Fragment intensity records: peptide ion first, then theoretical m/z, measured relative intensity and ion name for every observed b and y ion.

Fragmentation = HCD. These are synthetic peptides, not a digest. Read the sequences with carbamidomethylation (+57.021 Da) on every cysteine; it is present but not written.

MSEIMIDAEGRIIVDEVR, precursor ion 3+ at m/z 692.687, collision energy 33
175.119	53	y1
219.080	15	b2
274.187	35	y2
348.122	28	b3
403.230	24	y3
461.206	16	b4
528.812	16	y9++
628.852	32	y11++
686.365	41	y12++
742.907	59	y13++
808.427	100	y14++
864.969	44	y15++
929.491	27	y16++
973.007	37	y17++

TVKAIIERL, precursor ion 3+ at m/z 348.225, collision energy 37
132.102	4	y1
201.123	7	b2
288.203	24	y2
329.218	5	b3
400.255	27	b4
417.246	100	y3
513.340	4	b5
530.330	50	y4
643.414	13	y5
714.451	28	y6
842.546	2	y7

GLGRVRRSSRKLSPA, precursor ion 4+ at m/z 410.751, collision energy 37
171.113	11	b2
187.108	100	y2
274.140	6	y3
320.206	7	b6++
375.895	14	b10+++
379.730	16	y7++
384.235	36	b4
398.257	13	b7++
418.594	37	b11+++
456.288	31	b12+++
471.623	17	y12+++
485.289	49	b9++
485.299	49	b13+++
490.631	10	y13+++
563.339	11	b10++

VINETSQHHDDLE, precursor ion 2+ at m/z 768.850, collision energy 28
148.060	4	y1
213.160	35	b2
261.145	9	y2
327.203	24	b3
456.245	10	b4
491.198	1	y4
541.231	5	y9++
557.293	5	b5
581.268	9	b10++
605.752	3	y10++
628.257	14	y5
638.781	87	b11++
662.774	100	y11++
695.323	64	b12++
719.316	33	y12++
765.316	19	y6
893.375	6	y7
909.442	4	b8
980.407	30	y8
1046.501	5	b9
1081.454	32	y9
1161.528	2	b10
1210.497	16	y10
1276.555	3	b11
1324.540	51	y11
1437.624	2	y12

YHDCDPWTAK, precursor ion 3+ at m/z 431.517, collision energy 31
147.113	90	y1
218.150	51	y2
288.597	17	b4++
301.130	100	b2
301.668	77	y5++
319.198	94	y3
416.156	59	b3
505.277	42	y4
576.187	45	b4
602.330	63	y5
691.214	69	b5

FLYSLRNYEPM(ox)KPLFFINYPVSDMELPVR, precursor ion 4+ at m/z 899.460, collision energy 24
175.119	5	y1
261.160	15	b2
371.240	44	y3
372.707	2	y6++
424.223	3	b3
473.737	2	y8++
484.324	21	y4
571.797	100	y10++
593.798	15	b9++
613.367	22	y5
653.329	25	y11++
688.354	7	b16+++
726.048	5	b17+++
744.407	13	y6
764.062	13	b18+++
779.890	2	b12++
780.440	5	b6
803.750	10	y20+++
818.417	22	b19+++
850.768	2	b20+++
859.434	20	y7
894.483	11	b7
946.466	55	y8
958.492	7	b15++
1032.027	16	b16++
1045.535	19	y9
1057.547	8	b8
1088.569	20	b17++
1142.587	91	y10
1145.590	60	b18++
1186.589	50	b9
1227.122	38	b19++
1269.642	3	y21++
1325.182	4	b21++
1419.694	5	y12
1430.677	4	b11

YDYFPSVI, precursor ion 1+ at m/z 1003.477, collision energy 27
132.102	1	y1
231.170	10	y2
279.098	16	b2
318.202	4	y3
415.255	100	y4
442.161	41	b3
562.324	11	y5
589.229	8	b4
686.282	2	b5
773.314	2	b6
872.383	3	b7

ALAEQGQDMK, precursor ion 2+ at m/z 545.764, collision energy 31
147.113	29	y1
185.128	52	b2
256.166	15	b3
278.153	19	y2
393.180	6	y3
578.260	36	y5
706.319	24	y6
835.361	36	y7
906.399	100	y8

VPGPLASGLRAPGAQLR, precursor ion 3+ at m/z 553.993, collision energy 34
175.119	3	y1
197.128	4	b2
254.150	1	b3
288.203	1	y2
321.190	1	y6++
351.203	1	b4
356.709	1	y7++
416.262	1	y3
434.759	1	y8++
464.287	1	b5
474.785	1	b10++
487.299	1	y4
491.301	1	y9++
519.812	5	y10++
535.324	1	b6
544.320	1	y5
563.328	21	y11++
587.341	1	b13++
598.847	45	y12++
622.859	1	b14++
641.373	4	y6
655.389	21	y13++
679.377	1	b8
686.888	1	b15++
703.915	32	y14++
712.410	3	y7
732.426	100	y15++
780.952	23	y16++

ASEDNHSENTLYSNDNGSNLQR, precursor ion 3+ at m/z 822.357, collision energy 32
159.076	7	b2
175.119	31	y1
303.178	24	y2
416.262	14	y3
452.218	3	y8++
492.686	8	b9++
530.305	22	y4
543.210	30	b10++
552.755	3	y10++
599.752	4	b11++
617.337	19	y5
654.248	18	b6
674.358	51	y6
741.280	12	b7
788.401	74	y7
870.322	15	b8
903.428	46	y8
984.365	30	b9
1017.471	41	y9
1085.413	49	b10
1104.503	100	y10
1198.497	30	b11
1267.566	59	y11
1361.560	7	b12